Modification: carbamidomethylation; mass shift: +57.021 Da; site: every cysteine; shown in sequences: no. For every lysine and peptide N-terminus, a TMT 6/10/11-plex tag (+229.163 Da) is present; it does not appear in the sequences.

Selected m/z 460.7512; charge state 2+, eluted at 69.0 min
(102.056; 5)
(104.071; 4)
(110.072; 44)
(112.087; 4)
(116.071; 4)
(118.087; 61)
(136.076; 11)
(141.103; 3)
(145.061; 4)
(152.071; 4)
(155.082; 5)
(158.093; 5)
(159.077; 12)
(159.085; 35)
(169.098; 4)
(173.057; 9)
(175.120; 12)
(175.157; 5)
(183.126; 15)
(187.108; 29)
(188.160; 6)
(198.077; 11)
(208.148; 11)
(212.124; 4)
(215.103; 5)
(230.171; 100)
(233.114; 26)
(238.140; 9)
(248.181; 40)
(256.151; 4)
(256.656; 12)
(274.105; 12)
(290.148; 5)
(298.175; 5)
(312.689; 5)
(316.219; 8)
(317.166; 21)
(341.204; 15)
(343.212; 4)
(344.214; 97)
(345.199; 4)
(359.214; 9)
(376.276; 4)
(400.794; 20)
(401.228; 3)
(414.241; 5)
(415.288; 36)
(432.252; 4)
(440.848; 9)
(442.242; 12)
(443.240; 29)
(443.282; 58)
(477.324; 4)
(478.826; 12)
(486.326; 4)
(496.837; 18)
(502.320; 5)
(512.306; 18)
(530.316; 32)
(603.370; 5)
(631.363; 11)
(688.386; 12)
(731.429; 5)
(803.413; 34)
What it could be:
  NVSTGDV (98%)
Modifications: only the fixed ones
Chemical formula: C35[13C]4H66N9[15N]O15
Monoisotopic mass: 919.4814 Da
Intensity explained: 51%
Bonds covered: 6 of 6
Precursor neutral mass: 919.488 Da
Termini: one end was not made by the enzyme
Order not shown by the fragments: none
Explained peaks: [(118.087, "y1"), (215.103, "y2-H2O"), (230.171, "tag ion"), (233.114, "y2"), (274.105, "internal-TGD"), (316.219, "a1"), (344.214, "b1"), (415.288, "a2"), (443.282, "b2"), (502.320, "a3"), (512.306, "b3-H2O"), (530.316, "b3"), (603.370, "a4"), (631.363, "b4"), (688.386, "b5"), (803.413, "b6")]

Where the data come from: Species of origin: Mus musculus. Conditions of this sample: material: pancreatic islets; extract: acyl-RAC palmitoylated protein enrichment. Proteins were digested with trypsin. Instrument used: Q Exactive HF.